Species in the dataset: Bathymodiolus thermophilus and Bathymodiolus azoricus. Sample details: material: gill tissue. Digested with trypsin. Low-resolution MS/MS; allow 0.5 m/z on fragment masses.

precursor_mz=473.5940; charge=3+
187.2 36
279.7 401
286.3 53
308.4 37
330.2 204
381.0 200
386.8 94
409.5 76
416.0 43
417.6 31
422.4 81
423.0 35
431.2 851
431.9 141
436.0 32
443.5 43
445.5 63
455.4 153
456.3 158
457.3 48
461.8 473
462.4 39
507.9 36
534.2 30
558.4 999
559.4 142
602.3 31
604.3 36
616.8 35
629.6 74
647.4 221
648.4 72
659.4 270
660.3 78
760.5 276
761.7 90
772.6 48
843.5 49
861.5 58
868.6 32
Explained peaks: 558.4 is y5 | 279.7 is y5^2 | 659.4 is y6 +T | 330.2 is y6^2 | 772.6 is y7 +I | 386.8 is y7^2 | 443.5 is y8^2 +I | 534.2 is b4 | 647.4 is b5 +I | 760.5 is b6 +I | 381.0 is b6^2 | 861.5 is b7 +T | 431.2 is b7^2 | 507.9 is y9-18^2 | 843.5 is b7-18 | 422.4 is b7-18^2 | 559.4 is y5 iso1 | 648.4 is b5 iso1 | 761.7 is b6 iso1
What it could be:
#1 VWTFIITPEANK	0.99
Precursor error: -0.3 ppm; Intensity explained: 71%; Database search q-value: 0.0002; Precursor neutral mass: 1417.760 Da; Order taken from the database: V1-F4, P8-K12